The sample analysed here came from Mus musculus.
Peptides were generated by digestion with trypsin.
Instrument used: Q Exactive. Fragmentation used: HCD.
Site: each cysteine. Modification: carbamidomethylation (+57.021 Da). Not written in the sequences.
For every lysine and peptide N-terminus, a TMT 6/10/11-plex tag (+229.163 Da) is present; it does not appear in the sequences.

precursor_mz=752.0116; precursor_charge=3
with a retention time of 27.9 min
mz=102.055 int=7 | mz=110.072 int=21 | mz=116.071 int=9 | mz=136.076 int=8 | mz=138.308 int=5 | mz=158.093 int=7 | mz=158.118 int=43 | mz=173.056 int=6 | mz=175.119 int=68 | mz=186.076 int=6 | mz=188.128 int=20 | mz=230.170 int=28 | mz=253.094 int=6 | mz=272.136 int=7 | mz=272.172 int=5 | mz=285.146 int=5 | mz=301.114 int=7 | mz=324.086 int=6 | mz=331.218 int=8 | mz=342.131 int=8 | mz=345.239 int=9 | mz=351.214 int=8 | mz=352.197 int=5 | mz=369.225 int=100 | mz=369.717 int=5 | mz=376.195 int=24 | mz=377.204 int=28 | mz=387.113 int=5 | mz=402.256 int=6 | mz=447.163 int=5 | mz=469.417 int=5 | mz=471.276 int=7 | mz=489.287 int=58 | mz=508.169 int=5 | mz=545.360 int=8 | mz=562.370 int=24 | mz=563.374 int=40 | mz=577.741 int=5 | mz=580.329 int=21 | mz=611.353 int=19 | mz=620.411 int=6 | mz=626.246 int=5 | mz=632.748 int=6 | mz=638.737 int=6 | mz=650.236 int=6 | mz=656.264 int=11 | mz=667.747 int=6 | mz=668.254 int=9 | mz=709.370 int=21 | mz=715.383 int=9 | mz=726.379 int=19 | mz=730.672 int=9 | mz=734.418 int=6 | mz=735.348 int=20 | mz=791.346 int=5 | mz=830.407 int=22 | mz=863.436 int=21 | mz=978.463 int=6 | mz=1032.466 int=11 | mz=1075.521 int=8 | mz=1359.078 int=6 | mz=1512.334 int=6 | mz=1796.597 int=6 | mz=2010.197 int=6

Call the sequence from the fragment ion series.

Precursor m/z 752.0116, charge 3+, neutral mass 2253.013 Da.

y-ion series, C-terminus onward, starting at 19.018 (water plus a proton):
y1 175.119: +156.101 = R
y2 272.172: +97.053 = P
y3 369.225: +97.053 = P
y5 611.353: +242.128 = maybe E + L/I; order not shown
y6 726.379: +115.026 = D
y7 863.436: +137.057 = H
y8 978.463: +115.027 = D
y9 1075.521: +97.058 = P
Interval from the last y ion to the full peptide (MH+): 1178.50 = a gap, left open

The b ions, taken from the N-terminus, build up from a proton (1.007):
b1 331.218: +330.211 = T with the terminal +229.16
b2 402.256: +71.038 = A
b3 489.287: +87.031 = S
b5 715.383: +226.096 = maybe E + P; order not shown
b6 830.407: +115.024 = D
b8 1032.466: +202.059 = maybe A + M, or D + S; order not shown

Joining the ladders at b 1032.466 and y 1075.521: 147.04 = M(+15.99)

These singly charged ions give only part of the sequence: TAS<gap 226.096>D<gap 202.059>M(ox)PDHD<gap 242.128>PPR.

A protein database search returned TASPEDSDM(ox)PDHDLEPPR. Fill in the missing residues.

226.096: PE, 226.095 by calculation
202.059: SD, 202.059 by calculation
242.128: LE, 242.127 by calculation
The whole peptide comes to 2253.006 Da, against 2253.013 measured.

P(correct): 99%
Peak assignments:
y1: 175.119
y2: 272.172
y3: 369.225
y5: 611.353
y6: 726.379
y7: 863.436
y8: 978.463
y9: 1075.521
b1: 331.218
b2: 402.256
b3: 489.287
b5: 715.383
b6: 830.407
b8: 1032.466
y1-NH3: 158.093
y3-H2O: 351.214
y3-NH3: 352.197
b3-H2O: 471.276
parent-CH4SO+++: 730.672
internal-DH: 253.094
internal-PED: 342.131
immonium E: 102.055
immonium H: 110.072
whole tag: 230.170